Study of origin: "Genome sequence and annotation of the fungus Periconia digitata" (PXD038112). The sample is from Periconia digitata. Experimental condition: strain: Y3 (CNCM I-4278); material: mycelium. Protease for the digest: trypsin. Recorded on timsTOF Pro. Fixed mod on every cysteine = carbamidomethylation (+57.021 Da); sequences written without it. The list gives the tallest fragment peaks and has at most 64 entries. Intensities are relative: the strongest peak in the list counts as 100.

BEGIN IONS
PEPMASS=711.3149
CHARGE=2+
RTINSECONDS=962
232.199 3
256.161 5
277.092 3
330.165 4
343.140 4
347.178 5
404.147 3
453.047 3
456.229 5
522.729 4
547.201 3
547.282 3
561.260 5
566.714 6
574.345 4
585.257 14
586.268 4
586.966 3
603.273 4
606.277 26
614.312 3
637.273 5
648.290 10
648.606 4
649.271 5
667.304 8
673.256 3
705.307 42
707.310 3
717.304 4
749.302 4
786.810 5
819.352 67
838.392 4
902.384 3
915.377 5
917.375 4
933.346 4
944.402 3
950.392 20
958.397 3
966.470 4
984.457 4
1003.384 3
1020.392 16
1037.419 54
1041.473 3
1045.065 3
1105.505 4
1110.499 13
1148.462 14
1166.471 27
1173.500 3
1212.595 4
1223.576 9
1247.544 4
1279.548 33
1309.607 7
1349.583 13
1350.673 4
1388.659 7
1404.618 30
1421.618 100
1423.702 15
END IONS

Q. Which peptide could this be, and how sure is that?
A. {"AALESMNGSDVDGR": 0.99}

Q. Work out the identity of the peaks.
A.
prec: 1421.618
y8: 819.352
y10: 1037.419
y7: 705.307
y12: 1279.548
y11: 1166.471
y9: 950.392
y10-NH3: 1020.392
b6-H2O: 585.257
y11-H2O: 1148.462
y6: 648.290
y5: 561.260
b3: 256.161
b6: 603.273
internal LES: 330.165
b7: 717.304
b10-H2O: 958.397

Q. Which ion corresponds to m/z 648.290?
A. It is y6 at m/z 648.290: the last 6 residues (SDVDGR), charge 1+.

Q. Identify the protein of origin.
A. RRM domain-containing protein (PDIGIT_LOCUS4584, A0A9W4U8S1), residues 387 to 400.

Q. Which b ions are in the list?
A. b3, b6 and b7.

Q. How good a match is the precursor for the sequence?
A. The theoretical m/z is 711.3199, which gives an error of -7.0 ppm.